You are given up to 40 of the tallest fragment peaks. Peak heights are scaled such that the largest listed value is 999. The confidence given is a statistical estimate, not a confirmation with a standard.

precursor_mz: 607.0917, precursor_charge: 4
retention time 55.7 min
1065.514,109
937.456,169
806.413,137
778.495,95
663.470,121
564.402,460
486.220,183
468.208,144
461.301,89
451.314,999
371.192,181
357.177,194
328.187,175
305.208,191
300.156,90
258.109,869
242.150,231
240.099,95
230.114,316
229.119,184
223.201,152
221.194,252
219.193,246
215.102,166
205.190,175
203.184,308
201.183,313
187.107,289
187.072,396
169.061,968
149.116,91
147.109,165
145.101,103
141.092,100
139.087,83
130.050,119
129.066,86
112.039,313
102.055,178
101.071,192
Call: [+42.0106]-SGALDVLQMK[+304.2054]EEDVLK[+304.2054]
Confidence: 0.99
Next best: none
Modifications: acetylation on the N-terminus, an iTRAQ 8-plex tag on K10 and an iTRAQ 8-plex tag on K16; Molecular formula: C92[13C]14H181N25[15N]2O34S; Cleavages seen: 9 of 15; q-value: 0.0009; Residues the ladder does not order: V6-E12
Labelled peaks: 101.07 Imm-Q; 102.06 a1; 129.07 internal-GA; 130.05 b1; 169.06 b2-H2O; 187.07 b2; 187.11 internal-DV-CO; 215.10 internal-DV; 229.12 internal-LD; 230.11 a3; 240.10 b3-H2O; 242.15 internal-LQ; 258.11 b3; 300.16 internal-ALD; 328.19 internal-LDV; 357.18 internal-GALD; 371.19 b4; 451.31 y1; 468.21 b5-H2O; 486.22 b5; 564.40 y2; 663.47 y3; 778.50 y4

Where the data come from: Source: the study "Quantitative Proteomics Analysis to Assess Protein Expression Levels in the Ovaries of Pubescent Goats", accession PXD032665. Sample from Capra hircus. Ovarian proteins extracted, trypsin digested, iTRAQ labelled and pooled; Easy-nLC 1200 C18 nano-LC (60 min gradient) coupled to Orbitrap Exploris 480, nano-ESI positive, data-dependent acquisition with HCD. The sample: strain: Anhui white goat; material: ovary; itraq mix: prepubertal and pubertal ovaries. Protease for the digest: trypsin.